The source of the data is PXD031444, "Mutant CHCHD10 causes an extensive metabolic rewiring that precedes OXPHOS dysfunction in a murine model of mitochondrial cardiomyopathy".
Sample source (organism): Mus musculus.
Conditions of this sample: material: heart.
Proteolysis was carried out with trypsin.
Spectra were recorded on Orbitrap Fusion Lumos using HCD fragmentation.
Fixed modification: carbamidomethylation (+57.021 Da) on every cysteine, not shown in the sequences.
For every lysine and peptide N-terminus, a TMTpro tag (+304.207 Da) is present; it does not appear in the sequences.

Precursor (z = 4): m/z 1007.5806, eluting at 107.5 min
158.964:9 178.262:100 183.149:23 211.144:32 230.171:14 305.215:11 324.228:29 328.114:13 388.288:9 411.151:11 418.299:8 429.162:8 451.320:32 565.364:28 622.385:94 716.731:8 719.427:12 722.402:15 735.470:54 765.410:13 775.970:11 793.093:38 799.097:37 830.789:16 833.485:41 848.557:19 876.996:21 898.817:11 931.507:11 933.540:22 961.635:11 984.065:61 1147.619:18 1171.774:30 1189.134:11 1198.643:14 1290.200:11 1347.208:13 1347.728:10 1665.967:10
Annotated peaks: 451.32 -> y1 | 565.36 -> y2 | 622.39 -> y3 | 735.47 -> y4 | 848.56 -> y5 | 961.64 -> y6 | 1171.77 -> y8 | 418.30 -> b1 | 719.43 -> b7++ | 775.97 -> b8++ | 1665.97 -> b9 | 833.49 -> b9++ | 877.00 -> b10++ | 933.54 -> b11++ | 183.15 -> int. PI-CO | 211.14 -> int. PI | 324.23 -> int. PIL | 305.22 -> tag ion
Rank 1: LLESKEELDSLM(ox)TDETIANVPILILGNK (highly likely)
Modified residues: oxidation on M12; Monoisotopic mass: 4026.2632 Da; Explained intensity: 52%; Protein match: Small COPII coat GTPase SAR1B (Sar1b, Q9CQC9); Species: Mus musculus; Observed mass: 4026.293 Da; Order not shown by the fragments: L2-E7, M12-V20, P21-I22